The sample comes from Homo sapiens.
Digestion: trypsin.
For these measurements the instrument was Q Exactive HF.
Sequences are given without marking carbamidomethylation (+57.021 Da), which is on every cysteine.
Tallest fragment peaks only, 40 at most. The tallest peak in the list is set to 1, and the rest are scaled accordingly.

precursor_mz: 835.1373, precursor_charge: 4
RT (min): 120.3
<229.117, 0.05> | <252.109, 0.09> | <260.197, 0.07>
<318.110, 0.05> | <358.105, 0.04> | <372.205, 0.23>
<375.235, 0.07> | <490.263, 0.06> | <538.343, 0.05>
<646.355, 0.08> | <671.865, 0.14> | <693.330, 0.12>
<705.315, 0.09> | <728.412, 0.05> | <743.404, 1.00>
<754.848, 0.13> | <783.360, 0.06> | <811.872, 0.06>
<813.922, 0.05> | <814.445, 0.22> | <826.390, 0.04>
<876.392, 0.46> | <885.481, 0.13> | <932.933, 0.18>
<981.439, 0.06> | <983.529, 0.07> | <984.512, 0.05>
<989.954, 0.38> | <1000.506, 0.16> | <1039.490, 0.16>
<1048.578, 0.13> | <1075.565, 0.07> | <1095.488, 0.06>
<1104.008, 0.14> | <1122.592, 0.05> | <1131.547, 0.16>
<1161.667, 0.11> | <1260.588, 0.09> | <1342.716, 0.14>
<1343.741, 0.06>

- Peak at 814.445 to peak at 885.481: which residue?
  The interval measures 71.036 and matches alanine (A), residue mass 71.037.

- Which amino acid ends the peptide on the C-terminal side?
  Arginine [R].

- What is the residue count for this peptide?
  Length: 31 residues.

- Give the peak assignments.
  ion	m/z
y3 +LSR	375.235
y4 +D	490.263
y6 +GV	646.355
y7 +P	743.404
y7^2	372.205
y8 +A	814.445
y9 +A	885.481
y10 +D	1000.506
y11 +M	1131.547
y12 +E	1260.588
b2 +NH	252.109
b12^2	705.315
b13^2 +V	754.848
b14^2 +G	783.360
b15^2 +G	811.872
b16^2 +E	876.392
b17^2 +I	932.933
b18^2 +N	989.954
b19^2 +V	1039.490
b19^3	693.330
b20^2 +E	1104.008
b18-NH3^2	981.439
b20-NH3^2	1095.488
VE internal	229.117
MDA internal	318.110

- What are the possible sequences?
  1. NHEEEMNALRGQVGGEINVEMDAAPGVDLSR | 90%

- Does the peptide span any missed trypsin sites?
  Yes, 1; the enzyme did not cut after R10.